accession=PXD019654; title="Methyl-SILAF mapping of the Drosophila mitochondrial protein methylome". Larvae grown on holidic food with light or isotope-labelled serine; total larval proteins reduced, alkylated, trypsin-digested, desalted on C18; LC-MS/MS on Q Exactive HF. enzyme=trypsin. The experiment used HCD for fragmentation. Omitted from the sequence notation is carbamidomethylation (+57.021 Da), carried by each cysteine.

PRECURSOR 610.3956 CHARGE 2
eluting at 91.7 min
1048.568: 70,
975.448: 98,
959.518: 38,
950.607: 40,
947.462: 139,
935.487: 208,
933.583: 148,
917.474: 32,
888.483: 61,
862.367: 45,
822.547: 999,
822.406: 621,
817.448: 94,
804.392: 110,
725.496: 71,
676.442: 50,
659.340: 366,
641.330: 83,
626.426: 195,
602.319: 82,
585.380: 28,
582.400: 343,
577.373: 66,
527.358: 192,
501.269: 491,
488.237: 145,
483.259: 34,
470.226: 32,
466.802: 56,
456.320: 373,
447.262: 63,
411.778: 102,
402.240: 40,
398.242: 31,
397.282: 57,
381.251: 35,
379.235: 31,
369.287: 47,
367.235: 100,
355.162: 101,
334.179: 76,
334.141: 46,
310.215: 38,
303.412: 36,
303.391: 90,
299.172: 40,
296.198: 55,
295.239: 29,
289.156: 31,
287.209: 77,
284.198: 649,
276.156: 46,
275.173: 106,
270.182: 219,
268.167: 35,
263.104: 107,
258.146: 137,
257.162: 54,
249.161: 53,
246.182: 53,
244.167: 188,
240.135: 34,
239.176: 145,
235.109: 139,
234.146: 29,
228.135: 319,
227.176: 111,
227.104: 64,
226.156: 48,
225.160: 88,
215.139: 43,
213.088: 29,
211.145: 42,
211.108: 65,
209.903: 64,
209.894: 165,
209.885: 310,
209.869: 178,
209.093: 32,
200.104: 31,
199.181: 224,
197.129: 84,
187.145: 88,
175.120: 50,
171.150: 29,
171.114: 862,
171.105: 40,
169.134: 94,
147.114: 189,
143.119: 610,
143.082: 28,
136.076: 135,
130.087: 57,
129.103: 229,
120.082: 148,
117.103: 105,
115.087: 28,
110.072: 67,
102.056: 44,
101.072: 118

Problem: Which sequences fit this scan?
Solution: AVVQPVVAPIVK (prob. 0.99)

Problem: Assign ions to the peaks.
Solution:
y1 147.11
y2 246.18
y4 456.32
y5 527.36
y6 626.43
y7 725.50
y8 822.55
y8(2+) 411.78
y9 950.61
b2 171.11
b3 270.18
b4 398.24
y1-H2O 129.10
y1-NH3 130.09
y9-NH3 933.58
a2 143.12
int VAP 268.17
int PVV 296.20
int PIV 310.22
int PVVA 367.24
int VAPI 381.25
int PVVAPI 577.37
imm Q 101.07

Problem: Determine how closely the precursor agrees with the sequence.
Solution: Theory gives m/z 610.3923; the error is then +5.4 ppm.

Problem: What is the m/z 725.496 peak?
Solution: Ion: y7. m/z: 725.496. Corresponds to the last 7 residues (VVAPIVK), charge 1+.

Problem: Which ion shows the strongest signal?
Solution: m/z 822.547 corresponds to y8, i.e. the last 8 residues (PVVAPIVK), charge 1+.

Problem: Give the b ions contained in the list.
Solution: b2, b3 and b4.